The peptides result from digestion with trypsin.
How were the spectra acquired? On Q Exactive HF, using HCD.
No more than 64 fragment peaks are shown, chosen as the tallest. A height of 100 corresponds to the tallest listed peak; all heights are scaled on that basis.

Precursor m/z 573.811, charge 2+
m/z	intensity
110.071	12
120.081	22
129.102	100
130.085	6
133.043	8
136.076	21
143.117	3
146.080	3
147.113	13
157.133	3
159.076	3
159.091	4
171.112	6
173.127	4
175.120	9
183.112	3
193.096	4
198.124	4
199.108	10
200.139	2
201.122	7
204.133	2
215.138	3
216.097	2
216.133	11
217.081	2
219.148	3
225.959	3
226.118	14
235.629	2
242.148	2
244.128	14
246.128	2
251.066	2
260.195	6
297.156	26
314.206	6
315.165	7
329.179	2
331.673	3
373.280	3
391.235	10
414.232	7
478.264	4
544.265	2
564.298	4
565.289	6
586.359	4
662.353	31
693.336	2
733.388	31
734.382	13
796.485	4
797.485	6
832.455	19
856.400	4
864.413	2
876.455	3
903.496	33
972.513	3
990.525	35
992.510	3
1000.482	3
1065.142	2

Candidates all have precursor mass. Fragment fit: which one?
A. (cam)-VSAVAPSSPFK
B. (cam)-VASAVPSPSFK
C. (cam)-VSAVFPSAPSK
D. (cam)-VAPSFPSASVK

Chosen: A ((cam)-VSAVAPSSPFK).

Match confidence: probable
Assignments:
| m/z | ion |
|---|---|
| 129.102 | a1 |
| 990.525 | y10 |
| 903.496 | y9 |
| 662.353 | y6 |
| 733.388 | y7 |
| 297.156 | b3-18 |
| 120.081 | imm(F) |
| 832.455 | y8 |
| 226.118 | b2-18 |
| 244.128 | b2 |
| 147.113 | y1 |
| 216.133 | a2 |
| 391.235 | y3 |
| 414.232 | b4 |
| 315.165 | b3 |
| 565.289 | y5 |
| 171.112 | internal AV |
| 130.085 | y1-17 |
| 478.264 | y4 |
| 972.513 | y10-18 |
| 143.117 | internal AV-28 |
| 331.673 | y6^2+ |
| 159.076 | internal SA |
| 242.148 | internal AVA |
| 329.179 | internal SAVA |